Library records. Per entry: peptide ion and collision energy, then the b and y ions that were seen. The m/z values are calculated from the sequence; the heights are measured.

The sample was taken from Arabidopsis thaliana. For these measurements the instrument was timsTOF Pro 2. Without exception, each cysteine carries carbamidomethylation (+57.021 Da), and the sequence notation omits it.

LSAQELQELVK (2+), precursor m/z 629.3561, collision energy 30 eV
359.265(679) y_3
400.219(416) b_4
616.366(759) y_5
729.451(1000) y_6
858.493(693) y_7
986.552(423) y_8
1057.589(241) y_9
1144.621(533) y_10

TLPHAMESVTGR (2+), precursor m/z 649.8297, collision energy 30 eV
519.289(542) y_5
520.288(173) b_5
651.328(955) b_6
779.372(286) y_7
780.371(68) b_7
850.409(1000) y_8
987.468(481) y_9
1084.520(165) y_10

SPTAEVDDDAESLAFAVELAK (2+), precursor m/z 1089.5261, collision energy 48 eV
331.234(825) y_3
357.177(873) b_4
460.277(738) y_4
486.219(984) b_5
585.288(730) b_6
630.382(571) y_6
848.488(302) y_8
930.369(1000) b_9
961.572(619) y_9
1130.448(849) b_11
1330.564(310) b_13
1593.764(444) y_15